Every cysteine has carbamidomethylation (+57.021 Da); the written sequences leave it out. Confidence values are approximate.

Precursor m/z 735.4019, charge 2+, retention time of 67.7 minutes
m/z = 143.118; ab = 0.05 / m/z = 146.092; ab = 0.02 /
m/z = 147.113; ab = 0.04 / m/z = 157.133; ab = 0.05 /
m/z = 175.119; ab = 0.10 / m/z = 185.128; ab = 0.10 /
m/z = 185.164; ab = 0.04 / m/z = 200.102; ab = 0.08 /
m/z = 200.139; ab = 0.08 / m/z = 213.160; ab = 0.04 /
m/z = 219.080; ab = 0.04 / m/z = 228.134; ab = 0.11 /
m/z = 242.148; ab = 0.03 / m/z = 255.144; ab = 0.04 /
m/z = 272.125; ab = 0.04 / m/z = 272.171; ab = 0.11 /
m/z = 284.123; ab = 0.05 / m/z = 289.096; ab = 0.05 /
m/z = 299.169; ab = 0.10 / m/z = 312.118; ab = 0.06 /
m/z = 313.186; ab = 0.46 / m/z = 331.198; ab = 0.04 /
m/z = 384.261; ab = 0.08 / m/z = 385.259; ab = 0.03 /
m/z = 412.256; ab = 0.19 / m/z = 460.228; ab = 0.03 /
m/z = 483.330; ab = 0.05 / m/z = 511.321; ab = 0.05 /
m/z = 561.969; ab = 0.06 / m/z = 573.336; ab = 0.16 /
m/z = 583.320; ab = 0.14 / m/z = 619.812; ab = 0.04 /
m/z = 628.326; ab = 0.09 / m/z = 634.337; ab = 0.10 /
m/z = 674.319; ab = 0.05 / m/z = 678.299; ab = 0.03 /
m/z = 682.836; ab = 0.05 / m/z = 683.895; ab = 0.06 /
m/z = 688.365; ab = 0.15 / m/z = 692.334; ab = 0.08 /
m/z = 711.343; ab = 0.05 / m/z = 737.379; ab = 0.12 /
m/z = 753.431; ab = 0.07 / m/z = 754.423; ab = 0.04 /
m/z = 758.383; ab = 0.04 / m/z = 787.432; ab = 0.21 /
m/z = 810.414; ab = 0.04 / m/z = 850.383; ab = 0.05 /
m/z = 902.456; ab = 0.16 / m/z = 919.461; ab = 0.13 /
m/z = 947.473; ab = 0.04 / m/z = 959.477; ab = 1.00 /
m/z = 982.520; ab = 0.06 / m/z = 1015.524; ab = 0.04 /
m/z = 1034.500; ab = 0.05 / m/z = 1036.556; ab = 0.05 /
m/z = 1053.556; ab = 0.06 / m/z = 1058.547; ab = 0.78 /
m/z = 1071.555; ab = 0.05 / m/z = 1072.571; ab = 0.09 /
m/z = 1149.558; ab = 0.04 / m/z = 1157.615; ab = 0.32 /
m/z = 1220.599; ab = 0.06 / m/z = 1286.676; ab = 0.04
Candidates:
* LAQVVGDVDTSLPR (99%)
PTMs: none | Molecular formula: C63H108N18O22 | Precursor mass error: +0.5 ppm | Backbone bonds with an ion: 11 of 13 | Protein match: 116 kDa U5 small nuclear ribonucleoprotein component (EFTUD2, Q15029) | Organism: Homo sapiens
Marked peaks:
157.133 a2
175.119 y1
185.128 b2
200.102 int. AQ
200.139 int. QV-CO
228.134 int. QV
255.144 y2-NH3
272.125 int. VGD
272.171 y2
299.169 int. AQV
313.186 b3
384.261 a4
385.259 y3
412.256 b4
483.330 a5
511.321 b5
573.336 y5
634.337 y12-H2O(2+)
688.365 y6
787.432 y7
902.456 y8
959.477 y9
1058.547 y10
1157.615 y11

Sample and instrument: Organism of origin: Homo sapiens. Sample conditions: strain: NB4; material: cells; medium: RPMI-1640; method: label-free nanoLC-MS/MS, Q Exactive, Top10 HCD. Fragmentation was done with HCD.